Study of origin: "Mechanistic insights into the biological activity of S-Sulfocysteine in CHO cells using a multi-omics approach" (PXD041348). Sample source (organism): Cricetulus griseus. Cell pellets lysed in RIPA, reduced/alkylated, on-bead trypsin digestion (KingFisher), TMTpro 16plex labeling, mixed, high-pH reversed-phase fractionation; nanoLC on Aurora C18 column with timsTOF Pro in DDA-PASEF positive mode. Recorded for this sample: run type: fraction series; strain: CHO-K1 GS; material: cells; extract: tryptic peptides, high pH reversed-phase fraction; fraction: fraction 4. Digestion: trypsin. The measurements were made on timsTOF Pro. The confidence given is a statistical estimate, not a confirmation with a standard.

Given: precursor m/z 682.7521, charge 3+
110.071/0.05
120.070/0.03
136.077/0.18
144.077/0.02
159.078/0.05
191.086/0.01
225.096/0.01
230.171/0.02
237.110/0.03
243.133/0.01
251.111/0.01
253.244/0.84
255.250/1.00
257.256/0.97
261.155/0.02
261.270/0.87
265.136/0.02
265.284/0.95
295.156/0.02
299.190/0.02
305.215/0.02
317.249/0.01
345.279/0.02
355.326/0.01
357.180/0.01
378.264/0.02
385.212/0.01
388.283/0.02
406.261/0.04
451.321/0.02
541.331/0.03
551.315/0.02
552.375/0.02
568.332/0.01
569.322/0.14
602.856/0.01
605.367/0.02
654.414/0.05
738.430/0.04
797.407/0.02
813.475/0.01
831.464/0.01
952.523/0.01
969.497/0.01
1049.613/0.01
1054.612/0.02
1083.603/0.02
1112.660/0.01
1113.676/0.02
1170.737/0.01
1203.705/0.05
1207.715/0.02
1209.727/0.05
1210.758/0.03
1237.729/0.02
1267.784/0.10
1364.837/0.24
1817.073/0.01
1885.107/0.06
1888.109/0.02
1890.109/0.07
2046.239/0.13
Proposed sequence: (tmtpro)-TYIPPK(tmtpro)GETK(tmtpro)
Confidence in the match: 0.90
Calculated monoisotopic mass: 2045.2343 Da; Share of listed intensity explained: 16%; Bond coverage: 8 of 9; Residues the ladder does not order: G7-E8
Peak annotations: 451.321 = y1+; 552.375 = y2+; 738.430 = y4+; 1170.737 = y5+; 1267.784 = y6+; 1364.837 = y7+; 406.261 = b1+; 569.322 = b2+; 551.315 = b2-H2O+; 378.264 = a1+; 541.331 = a2+; 654.414 = a3+; 2046.239 = p+; 136.077 = immonium Y; 305.215 = intact tag